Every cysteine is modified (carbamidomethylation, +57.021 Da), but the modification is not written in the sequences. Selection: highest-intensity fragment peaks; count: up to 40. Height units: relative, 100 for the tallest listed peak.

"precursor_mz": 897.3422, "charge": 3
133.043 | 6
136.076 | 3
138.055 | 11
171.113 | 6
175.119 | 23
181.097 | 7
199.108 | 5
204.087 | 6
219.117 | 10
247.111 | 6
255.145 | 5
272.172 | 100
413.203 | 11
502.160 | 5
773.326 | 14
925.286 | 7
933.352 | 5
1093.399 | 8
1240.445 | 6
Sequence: M(ox)VCDCENPTVDLFCCPECDPR
Posterior probability: 0.90
Chemical formula: C106H164N30O40S6
Precursor error: +0.1 ppm
Intensity explained: 89%
Cleavages seen: 7 of 20
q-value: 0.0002
Source protein: Protein kinase C-binding protein NELL2 (NELL2, A0A3Q2I2D6)
Residues the ladder does not order: M1-V2, C3-N7, P8-L12, F13-C14, P16-D19
Ion assignments:
mz,ion
175.119,y1
272.172,y2
773.326,y6
933.352,y7
1240.445,y9
247.111,b2
925.286,b7
255.145,y2-NH3
219.117,a2
171.113,PT-CO internal
181.097,PT-H2O internal
199.108,PT internal
413.203,PTVD internal
502.160,PECD internal
133.043,immonium C(cam)

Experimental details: The origin of the sample is Equus caballus. The study profiles the equine synovial fluid proteome to find protein markers that separate septic from non-septic joint disease, and osteoarthritis from osteochondrosis. Synovial fluid from clinically diagnosed horses and from healthy abattoir joints was compared by label-free quantitative proteomics. The runs here cover the healthy, osteoarthritis and osteochondrosis groups. Conditions of this sample: material: synovial fluid; health: osteochondrosis; extract: ProteoMiner low-abundance protein enrichment, on-bead tryptic digest. For digestion, trypsin was used. Which instrument? Q Exactive.